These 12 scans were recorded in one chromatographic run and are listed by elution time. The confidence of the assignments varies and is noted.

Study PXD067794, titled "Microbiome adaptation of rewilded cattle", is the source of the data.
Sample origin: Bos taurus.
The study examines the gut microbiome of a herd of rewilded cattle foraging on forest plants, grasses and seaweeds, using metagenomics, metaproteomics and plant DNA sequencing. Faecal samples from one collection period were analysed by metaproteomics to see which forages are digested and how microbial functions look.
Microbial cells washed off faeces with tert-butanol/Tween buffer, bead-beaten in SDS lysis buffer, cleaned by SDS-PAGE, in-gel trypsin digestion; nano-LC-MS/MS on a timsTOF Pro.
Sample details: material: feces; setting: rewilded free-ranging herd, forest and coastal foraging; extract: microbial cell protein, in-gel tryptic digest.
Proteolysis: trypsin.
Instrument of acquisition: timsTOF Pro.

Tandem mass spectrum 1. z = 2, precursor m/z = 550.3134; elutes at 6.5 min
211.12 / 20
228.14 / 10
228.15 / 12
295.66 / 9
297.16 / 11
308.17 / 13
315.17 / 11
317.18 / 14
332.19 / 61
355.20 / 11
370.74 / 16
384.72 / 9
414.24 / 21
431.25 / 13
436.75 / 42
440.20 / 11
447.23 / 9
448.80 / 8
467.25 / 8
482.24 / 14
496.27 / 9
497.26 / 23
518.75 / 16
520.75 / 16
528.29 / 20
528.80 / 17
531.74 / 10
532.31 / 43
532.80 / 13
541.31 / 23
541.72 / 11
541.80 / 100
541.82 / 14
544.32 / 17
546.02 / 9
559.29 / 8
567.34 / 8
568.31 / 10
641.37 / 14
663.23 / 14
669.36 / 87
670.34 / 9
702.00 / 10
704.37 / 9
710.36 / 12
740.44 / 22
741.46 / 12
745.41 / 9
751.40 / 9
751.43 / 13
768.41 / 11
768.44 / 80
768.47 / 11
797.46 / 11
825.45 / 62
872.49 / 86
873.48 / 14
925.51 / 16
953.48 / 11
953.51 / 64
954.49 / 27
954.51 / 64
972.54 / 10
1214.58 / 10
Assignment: ARPATATVGQK (almost certain)
Explained peaks: 332.19 -> y3 +GQK; 532.31 -> y5 +TV; 872.49 -> y9; 436.75 -> y9 2+; 228.15 -> b2 +AR; 568.31 -> b6; 669.36 -> b7 +T; 768.44 -> b8 +V; 384.72 -> b8 2+; 825.45 -> b9 +G; 953.51 -> b10 +Q; 315.17 -> y3-NH3; 414.24 -> y4-NH3; 308.17 -> b3-NH3; 751.40 -> b8-NH3; 641.37 -> a7; 740.44 -> a8; 797.46 -> a9; 925.51 -> a10; 541.31 -> precursor-H2O 2+; 541.80 -> precursor-NH3 2+; 954.51 -> b10 13C

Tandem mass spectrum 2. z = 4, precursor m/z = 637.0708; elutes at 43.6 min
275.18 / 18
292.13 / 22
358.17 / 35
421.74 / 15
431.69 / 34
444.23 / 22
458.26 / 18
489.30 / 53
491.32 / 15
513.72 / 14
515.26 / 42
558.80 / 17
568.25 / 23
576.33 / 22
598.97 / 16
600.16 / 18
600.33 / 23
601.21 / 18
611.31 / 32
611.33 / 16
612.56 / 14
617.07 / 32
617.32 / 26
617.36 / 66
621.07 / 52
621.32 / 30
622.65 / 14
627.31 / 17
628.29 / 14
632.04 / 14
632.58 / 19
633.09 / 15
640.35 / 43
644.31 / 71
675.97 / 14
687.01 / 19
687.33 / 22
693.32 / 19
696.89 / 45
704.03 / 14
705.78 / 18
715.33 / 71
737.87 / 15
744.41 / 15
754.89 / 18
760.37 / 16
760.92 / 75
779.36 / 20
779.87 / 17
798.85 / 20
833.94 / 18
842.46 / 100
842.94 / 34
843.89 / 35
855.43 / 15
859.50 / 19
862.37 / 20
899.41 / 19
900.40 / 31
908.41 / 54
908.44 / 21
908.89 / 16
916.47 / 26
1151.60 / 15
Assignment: SRAEAEAM(ox)YQIKYEELQTLAGK (almost certain)
Explained peaks: 275.18 -> y3 +AGK; 489.30 -> y5 +TL; 617.36 -> y6 +Q; 859.50 -> y8 +EL; 1151.60 -> y10 +YE; 640.35 -> y11 2+ +K; 696.89 -> y12 2+ +I; 760.92 -> y13 2+ +Q; 842.46 -> y14 2+ +Y; 444.23 -> b4; 515.26 -> b5 +A; 644.31 -> b6 +E; 715.33 -> b7 +A; 358.17 -> b7 2+; 862.37 -> b8 +M(ox); 431.69 -> b8 2+; 779.36 -> b13 2+; 843.89 -> b14 2+ +E; 908.41 -> b15 2+ +E; 600.33 -> y6-NH3; 421.74 -> y8-NH3 2+; 833.94 -> y14-NH3 2+; 568.25 -> b10-H2O 2+; 899.41 -> b15-H2O 2+; 621.07 -> precursor-CH4SO 4+; 632.58 -> precursor-H2O 4+; 292.13 -> internal-YQ; 621.32 -> precursor-CH4SO 4+ 13C

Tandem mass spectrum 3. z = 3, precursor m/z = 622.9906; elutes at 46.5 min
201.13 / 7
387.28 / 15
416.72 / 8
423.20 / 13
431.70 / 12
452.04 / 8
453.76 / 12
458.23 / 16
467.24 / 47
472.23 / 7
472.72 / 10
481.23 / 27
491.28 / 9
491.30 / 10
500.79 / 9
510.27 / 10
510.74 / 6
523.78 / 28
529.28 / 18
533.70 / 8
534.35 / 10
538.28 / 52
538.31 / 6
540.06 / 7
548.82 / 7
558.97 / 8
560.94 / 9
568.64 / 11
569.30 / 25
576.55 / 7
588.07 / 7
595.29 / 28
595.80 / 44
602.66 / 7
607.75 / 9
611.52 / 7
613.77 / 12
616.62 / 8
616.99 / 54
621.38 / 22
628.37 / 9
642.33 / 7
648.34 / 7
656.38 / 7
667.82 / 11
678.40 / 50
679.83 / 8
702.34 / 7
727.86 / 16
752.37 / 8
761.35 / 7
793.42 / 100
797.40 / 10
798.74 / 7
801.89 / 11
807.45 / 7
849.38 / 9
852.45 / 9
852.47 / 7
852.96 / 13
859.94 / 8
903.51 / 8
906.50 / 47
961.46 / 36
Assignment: YPEKQDTVIDGSFIVR (about even) or YPEKQDTVLDGSFIVR (about even)
These differ only by I and L, which have the same mass.
Explained peaks, assuming the first: 387.28 -> y3 +IVR; 534.35 -> y4 +F; 621.38 -> y5 +S; 678.40 -> y6 +G; 793.42 -> y7 +D; 906.50 -> y8 +I; 453.76 -> y8 2+; 852.45 -> y15 2+; 568.64 -> y15 3+; 761.35 -> b6; 431.70 -> b7 2+ +T; 961.46 -> b8 +V; 481.23 -> b8 2+; 595.29 -> b10 2+ +ID; 797.40 -> b14 2+; 472.23 -> b8-H2O 2+; 472.72 -> b8-NH3 2+; 616.99 -> precursor-H2O 3+; 852.96 -> y15 2+ 13C

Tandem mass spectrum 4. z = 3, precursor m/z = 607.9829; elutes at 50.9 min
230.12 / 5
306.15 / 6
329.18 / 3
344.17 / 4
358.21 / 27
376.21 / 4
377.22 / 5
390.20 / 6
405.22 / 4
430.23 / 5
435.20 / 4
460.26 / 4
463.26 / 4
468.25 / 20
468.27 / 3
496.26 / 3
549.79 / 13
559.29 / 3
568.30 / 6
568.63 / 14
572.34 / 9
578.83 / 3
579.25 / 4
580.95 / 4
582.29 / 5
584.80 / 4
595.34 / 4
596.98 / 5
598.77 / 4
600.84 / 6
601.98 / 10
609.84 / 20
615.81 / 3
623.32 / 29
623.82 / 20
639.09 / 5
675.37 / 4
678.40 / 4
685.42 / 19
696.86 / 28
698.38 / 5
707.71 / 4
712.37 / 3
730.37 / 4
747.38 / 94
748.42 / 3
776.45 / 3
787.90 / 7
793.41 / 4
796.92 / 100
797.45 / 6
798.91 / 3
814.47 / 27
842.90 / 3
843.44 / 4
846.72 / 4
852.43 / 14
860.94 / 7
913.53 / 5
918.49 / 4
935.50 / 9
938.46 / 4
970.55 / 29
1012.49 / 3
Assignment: TQVTFFYPSGLSYRR (almost certain)
Explained peaks: 376.21 -> y6 2+; 935.50 -> y8 +PS; 468.25 -> y8 2+; 549.79 -> y9 2+ +Y; 623.32 -> y10 2+ +F; 696.86 -> y11 2+ +F; 747.38 -> y12 2+ +T; 796.92 -> y13 2+ +V; 860.94 -> y14 2+ +Q; 230.12 -> b2 +TQ; 329.18 -> b3 +V; 430.23 -> b4 +T; 918.49 -> y8-NH3; 787.90 -> y13-H2O 2+; 852.43 -> y14-NH3 2+; 559.29 -> b5-H2O; 601.98 -> precursor-H2O 3+

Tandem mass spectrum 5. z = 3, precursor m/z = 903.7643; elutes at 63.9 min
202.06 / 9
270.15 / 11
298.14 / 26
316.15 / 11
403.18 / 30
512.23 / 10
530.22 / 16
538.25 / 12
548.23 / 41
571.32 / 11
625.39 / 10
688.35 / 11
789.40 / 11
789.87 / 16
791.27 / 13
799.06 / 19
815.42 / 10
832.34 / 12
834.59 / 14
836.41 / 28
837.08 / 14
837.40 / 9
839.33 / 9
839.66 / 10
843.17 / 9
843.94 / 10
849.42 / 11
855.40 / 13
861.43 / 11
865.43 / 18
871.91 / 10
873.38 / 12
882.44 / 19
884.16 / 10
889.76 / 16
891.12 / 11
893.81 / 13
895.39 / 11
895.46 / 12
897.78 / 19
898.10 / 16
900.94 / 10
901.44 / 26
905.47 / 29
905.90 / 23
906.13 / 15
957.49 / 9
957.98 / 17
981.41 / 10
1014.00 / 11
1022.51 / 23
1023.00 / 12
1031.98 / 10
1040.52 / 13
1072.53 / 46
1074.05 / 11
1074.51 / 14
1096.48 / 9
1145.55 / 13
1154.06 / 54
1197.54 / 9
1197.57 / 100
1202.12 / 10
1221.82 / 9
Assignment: DSISYTELDFELIKM(ox)EVKEM(ox)EK (highly likely)
Explained peaks: 900.94 -> y14 2+; 957.49 -> y15 2+ +L; 1072.53 -> y17 2+ +TE; 1154.06 -> y18 2+ +Y; 1197.57 -> y19 2+ +S; 836.41 -> y20 3+ +I; 316.15 -> b3 +DSI; 403.18 -> b4 +S; 901.44 -> b15 2+; 1040.52 -> y17-CH4SO 2+; 1145.55 -> y18-NH3 2+; 298.14 -> b3-H2O; 548.23 -> b5-H2O; 882.44 -> precursor-CH4SO 3+; 897.78 -> precursor-H2O 3+; 898.10 -> precursor-NH3 3+

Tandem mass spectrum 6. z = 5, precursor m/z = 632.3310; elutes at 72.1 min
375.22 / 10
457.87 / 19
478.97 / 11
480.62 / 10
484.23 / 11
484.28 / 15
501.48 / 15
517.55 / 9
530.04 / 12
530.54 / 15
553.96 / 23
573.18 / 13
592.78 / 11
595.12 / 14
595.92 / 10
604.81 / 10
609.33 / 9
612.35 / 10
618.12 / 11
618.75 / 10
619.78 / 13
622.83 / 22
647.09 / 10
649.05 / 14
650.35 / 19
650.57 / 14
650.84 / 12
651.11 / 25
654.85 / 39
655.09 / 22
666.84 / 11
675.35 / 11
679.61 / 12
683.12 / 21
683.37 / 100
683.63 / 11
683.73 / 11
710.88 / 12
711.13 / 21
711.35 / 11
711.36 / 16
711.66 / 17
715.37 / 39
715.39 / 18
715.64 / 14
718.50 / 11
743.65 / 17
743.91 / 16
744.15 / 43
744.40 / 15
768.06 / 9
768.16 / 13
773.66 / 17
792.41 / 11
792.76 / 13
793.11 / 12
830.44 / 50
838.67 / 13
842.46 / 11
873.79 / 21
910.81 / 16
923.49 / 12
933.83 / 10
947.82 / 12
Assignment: ADLEIQIEELTKDLHLLQKEHEEEVR (about even)
Explained peaks: 830.44 -> y13 2+; 553.96 -> y13 3+; 792.41 -> y19 3+; 595.12 -> y24 5+; 683.37 -> b12-H2O 2+

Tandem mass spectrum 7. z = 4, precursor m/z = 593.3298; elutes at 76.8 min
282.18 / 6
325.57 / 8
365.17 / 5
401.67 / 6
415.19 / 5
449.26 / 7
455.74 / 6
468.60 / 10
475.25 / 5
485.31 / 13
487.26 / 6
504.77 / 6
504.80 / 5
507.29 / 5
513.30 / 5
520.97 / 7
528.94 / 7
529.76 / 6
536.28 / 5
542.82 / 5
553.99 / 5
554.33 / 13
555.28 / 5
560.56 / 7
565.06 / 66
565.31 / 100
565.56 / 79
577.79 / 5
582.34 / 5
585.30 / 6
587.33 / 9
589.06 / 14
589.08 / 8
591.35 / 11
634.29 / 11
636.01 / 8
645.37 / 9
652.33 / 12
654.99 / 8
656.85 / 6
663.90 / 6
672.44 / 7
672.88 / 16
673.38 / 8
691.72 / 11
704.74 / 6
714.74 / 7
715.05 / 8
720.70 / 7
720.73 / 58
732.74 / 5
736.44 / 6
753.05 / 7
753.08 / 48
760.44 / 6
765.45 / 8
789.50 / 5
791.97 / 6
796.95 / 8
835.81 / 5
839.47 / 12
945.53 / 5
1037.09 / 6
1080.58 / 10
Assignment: LPSGLEDVSKYPDLVAELLRR (highly likely)
Explained peaks: 485.31 -> y8 2+; 542.82 -> y9 2+ +D; 591.35 -> y10 2+ +P; 672.88 -> y11 2+ +Y; 1037.09 -> y18 2+; 691.72 -> y18 3+; 1080.58 -> y19 2+ +S; 720.73 -> y19 3+; 753.08 -> y20 3+ +P; 565.06 -> y20 4+; 732.74 -> b20 3+; 582.34 -> y10-H2O 2+; 504.77 -> b10-H2O 2+; 589.08 -> precursor-NH3 4+; 565.31 -> y20 4+ 13C; 565.56 -> y20 4+ 13C2

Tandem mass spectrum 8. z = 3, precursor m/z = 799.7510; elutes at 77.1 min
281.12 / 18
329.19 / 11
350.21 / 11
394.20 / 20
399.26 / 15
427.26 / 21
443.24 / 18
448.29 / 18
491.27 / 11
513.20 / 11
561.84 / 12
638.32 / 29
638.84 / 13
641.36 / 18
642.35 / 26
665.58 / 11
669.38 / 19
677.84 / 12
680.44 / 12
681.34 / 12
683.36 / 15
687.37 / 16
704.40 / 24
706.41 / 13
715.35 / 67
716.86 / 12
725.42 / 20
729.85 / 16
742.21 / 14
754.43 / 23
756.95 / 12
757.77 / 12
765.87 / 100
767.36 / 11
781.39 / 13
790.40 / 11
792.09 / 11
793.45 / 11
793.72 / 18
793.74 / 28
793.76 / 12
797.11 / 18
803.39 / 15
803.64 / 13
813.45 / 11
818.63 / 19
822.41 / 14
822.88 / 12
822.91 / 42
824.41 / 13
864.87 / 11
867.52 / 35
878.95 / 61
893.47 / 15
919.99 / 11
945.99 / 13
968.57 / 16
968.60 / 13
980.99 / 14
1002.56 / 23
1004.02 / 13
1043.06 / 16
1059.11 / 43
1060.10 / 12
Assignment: ALELDVLLTPM(ox)M(ox)GPALDLNGPGK (highly likely)
Explained peaks: 813.45 -> y8; 491.27 -> y10 2+ +PA; 715.35 -> y14 2+; 765.87 -> y15 2+ +T; 822.41 -> y16 2+ +L; 878.95 -> y17 2+ +L; 427.26 -> b4; 641.36 -> b6 +DV; 754.43 -> b7 +L; 867.52 -> b8 +L; 968.57 -> b9 +T; 399.26 -> a4; 793.76 -> precursor-H2O 3+

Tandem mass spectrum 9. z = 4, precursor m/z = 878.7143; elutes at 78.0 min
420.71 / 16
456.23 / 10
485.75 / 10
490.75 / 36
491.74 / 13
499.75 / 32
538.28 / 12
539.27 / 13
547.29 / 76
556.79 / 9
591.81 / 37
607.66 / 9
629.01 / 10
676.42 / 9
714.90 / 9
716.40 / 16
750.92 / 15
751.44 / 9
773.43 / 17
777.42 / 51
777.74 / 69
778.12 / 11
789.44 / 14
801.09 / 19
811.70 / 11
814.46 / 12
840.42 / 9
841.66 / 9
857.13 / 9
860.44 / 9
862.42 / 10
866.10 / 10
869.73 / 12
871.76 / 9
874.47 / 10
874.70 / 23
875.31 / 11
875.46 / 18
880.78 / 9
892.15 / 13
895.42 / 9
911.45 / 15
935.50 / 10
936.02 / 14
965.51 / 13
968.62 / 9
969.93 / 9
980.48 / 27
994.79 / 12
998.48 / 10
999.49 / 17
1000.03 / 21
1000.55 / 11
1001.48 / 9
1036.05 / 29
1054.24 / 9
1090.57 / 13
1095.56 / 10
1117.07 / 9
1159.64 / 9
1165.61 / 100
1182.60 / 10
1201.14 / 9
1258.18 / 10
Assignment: QNLDQLQASLAPYAEELQATVNQRVEELKGR (highly likely)
Explained peaks: 714.90 -> y12 2+; 814.46 -> y14 2+ +QA; 935.50 -> y16 2+ +EL; 1000.03 -> y17 2+ +E; 1117.07 -> y19 2+ +YA; 1165.61 -> y20 2+ +P; 777.42 -> y20 3+; 1201.14 -> y21 2+ +A; 801.09 -> y21 3+; 1090.57 -> y29 3+; 840.42 -> b7; 911.45 -> b8 +A; 998.48 -> b9 +S; 1182.60 -> b11 +LA; 980.48 -> b9-H2O

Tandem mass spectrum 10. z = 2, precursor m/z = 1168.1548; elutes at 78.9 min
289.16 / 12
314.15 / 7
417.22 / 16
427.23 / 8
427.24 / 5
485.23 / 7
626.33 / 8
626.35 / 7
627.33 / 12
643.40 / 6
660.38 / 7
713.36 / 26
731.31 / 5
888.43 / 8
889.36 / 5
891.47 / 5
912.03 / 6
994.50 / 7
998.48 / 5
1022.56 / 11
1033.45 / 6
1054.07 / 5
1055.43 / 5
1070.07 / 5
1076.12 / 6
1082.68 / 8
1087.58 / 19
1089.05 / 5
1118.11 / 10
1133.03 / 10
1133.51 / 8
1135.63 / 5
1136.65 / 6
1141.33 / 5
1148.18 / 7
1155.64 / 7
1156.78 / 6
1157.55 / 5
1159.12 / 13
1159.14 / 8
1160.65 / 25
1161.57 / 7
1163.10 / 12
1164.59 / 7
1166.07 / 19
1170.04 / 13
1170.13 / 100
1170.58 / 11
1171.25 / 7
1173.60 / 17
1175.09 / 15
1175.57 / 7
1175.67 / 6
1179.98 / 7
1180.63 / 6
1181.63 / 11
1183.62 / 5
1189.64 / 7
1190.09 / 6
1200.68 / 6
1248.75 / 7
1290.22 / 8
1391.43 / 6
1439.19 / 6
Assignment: NAQIAQSPVLLLGGAASTLLQNR (highly likely)
Explained peaks: 289.16 -> y2 +NR; 417.22 -> y3 +Q; 1087.58 -> y11; 1200.68 -> y12 +L; 314.15 -> b3 +NAQ; 427.23 -> b4 +I; 626.33 -> b6 +AQ; 713.36 -> b7 +S; 1022.56 -> b10 +PVL; 1135.63 -> b11 +L; 1248.75 -> b12 +L; 626.35 -> y5-NH3; 1183.62 -> y12-NH3; 891.47 -> b9-H2O; 1159.14 -> precursor-H2O 2+

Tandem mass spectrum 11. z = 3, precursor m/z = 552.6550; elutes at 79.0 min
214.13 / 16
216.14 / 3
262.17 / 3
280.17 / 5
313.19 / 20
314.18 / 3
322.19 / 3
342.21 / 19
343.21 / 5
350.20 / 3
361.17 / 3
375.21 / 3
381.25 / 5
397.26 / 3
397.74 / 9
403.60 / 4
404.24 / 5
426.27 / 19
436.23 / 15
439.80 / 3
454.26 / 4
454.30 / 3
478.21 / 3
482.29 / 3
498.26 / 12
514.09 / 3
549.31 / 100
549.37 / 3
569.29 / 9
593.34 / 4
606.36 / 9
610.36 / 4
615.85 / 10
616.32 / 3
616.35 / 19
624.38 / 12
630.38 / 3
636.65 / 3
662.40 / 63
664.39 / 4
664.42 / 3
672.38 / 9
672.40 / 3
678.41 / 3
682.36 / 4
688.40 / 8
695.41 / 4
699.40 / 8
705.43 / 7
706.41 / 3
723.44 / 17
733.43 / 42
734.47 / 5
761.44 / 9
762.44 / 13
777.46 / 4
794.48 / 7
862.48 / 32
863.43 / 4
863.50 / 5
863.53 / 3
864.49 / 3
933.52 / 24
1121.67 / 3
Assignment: VNVIPTVAEAIINFR (almost certain)
Explained peaks: 322.19 -> y2 +FR; 436.23 -> y3 +N; 549.31 -> y4 +I; 662.40 -> y5 +I; 733.43 -> y6 +A; 862.48 -> y7 +E; 933.52 -> y8 +A; 615.85 -> y11 2+ +PTV; 672.38 -> y12 2+ +I; 313.19 -> b3 +VNV; 426.27 -> b4 +I; 624.38 -> b6 +PT; 723.44 -> b7 +V; 794.48 -> b8 +A; 606.36 -> b6-H2O; 705.43 -> b7-H2O; 706.41 -> b7-NH3; 777.46 -> b8-NH3; 375.21 -> internal-INF; 498.26 -> internal-PTVAE; 569.29 -> internal-PTVAEA

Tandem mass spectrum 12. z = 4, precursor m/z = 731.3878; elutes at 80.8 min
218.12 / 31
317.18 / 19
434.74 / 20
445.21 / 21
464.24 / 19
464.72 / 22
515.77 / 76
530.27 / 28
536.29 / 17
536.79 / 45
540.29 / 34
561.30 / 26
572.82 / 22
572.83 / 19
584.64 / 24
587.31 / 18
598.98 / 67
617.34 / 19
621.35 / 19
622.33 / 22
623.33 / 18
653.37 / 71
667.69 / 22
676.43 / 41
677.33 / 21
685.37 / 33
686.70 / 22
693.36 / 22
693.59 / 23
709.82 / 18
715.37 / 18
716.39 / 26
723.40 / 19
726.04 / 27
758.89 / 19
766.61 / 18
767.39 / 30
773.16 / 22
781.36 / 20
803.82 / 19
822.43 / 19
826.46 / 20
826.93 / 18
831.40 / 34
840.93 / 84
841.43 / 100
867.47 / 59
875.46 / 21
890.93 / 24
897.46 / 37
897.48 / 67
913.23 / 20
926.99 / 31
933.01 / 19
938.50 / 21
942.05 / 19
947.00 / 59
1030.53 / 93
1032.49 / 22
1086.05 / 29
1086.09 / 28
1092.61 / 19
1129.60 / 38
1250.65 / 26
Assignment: RPWFAGDKLTFVDFLVYDVLDIHR (highly likely)
Explained peaks: 540.29 -> y4; 653.37 -> y5 +L; 867.47 -> y7 +DV; 1030.53 -> y8 +Y; 515.77 -> y8 2+; 1129.60 -> y9 +V; 587.31 -> b4; 715.37 -> b6 +AG; 536.29 -> b9 2+ +DKL; 767.39 -> b13 2+; 840.93 -> b14 2+ +F; 897.48 -> b15 2+ +L; 947.00 -> b16 2+ +V; 1086.05 -> b18 2+ +YD; 758.89 -> b13-NH3 2+; 938.50 -> b16-NH3 2+; 841.43 -> b14 2+ 13C